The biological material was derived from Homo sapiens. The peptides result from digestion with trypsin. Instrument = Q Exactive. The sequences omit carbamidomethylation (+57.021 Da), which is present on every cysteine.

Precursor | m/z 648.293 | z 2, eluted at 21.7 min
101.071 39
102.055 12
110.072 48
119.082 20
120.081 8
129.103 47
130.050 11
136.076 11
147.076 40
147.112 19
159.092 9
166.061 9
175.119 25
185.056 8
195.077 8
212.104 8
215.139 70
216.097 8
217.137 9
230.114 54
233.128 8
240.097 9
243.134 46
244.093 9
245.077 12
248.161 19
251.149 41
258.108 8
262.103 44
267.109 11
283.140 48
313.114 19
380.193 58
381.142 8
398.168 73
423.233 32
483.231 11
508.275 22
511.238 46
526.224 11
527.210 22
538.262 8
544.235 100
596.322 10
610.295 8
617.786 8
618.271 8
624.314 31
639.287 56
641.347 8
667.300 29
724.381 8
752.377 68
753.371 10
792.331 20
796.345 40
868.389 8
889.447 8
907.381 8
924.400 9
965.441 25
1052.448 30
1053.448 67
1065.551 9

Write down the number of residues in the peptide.
A total of 10 residues.

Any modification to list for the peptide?
No, none.

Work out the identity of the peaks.
175.119 (y1 +R), 423.233 (y3 +TF), 538.262 (y4 +D), 667.300 (y5 +E), 796.345 (y6 +E), 924.400 (y7 +Q), 1053.448 (y8 +E), 243.134 (b2 +LE), 907.381 (y7-NH3), 215.139 (a2), 639.287 (parent-H2O^2), 101.071 (immonium Q), 102.055 (immonium E), 120.081 (immonium F)

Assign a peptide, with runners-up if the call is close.
LEEQEEDTFR (99%)

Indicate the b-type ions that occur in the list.
b2.